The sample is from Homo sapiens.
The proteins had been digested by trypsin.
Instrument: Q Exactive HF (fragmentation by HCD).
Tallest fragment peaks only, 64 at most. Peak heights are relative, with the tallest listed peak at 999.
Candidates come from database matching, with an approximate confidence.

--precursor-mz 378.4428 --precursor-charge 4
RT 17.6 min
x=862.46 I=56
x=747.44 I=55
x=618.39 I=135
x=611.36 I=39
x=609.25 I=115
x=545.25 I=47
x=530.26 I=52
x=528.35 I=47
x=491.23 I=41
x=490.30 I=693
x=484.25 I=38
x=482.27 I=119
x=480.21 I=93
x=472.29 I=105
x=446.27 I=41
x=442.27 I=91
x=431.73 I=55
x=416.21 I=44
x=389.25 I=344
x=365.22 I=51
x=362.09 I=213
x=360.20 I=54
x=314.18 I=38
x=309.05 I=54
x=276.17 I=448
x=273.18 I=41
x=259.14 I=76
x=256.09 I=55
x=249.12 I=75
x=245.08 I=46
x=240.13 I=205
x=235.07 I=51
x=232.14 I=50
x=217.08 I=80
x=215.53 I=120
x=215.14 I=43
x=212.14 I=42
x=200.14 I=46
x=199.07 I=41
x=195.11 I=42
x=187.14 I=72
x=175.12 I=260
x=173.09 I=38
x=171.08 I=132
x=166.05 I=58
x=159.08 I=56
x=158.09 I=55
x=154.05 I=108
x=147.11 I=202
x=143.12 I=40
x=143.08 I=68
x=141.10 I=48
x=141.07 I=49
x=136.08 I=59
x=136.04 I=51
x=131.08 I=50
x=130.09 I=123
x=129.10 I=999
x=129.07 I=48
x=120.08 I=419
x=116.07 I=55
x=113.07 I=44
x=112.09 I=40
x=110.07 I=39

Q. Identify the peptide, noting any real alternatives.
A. SM[+15.9949]KGAGTDEKTLTR 0.99

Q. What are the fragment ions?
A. 112.09 [imm. R-17]; 158.09 [y1-17]; 171.08 [b2-64]; 175.12 [y1]; 235.07 [b2]; 259.14 [y2-17]; 276.17 [y2]; 314.18 [internal KGAG]; 365.22 [y6-18^2+]; 389.25 [y3]; 431.73 [y7^2+]; 472.29 [y4-18]; 484.25 [b6-64]; 490.30 [y4]; 491.23 [b5]; 618.39 [y5]; 747.44 [y6]; 862.46 [y7]

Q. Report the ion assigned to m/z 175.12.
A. m/z 175.12 is labelled y1, which refers to the last residue (R), charge 1+.

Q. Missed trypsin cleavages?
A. Yes, 2: after K3 and K10.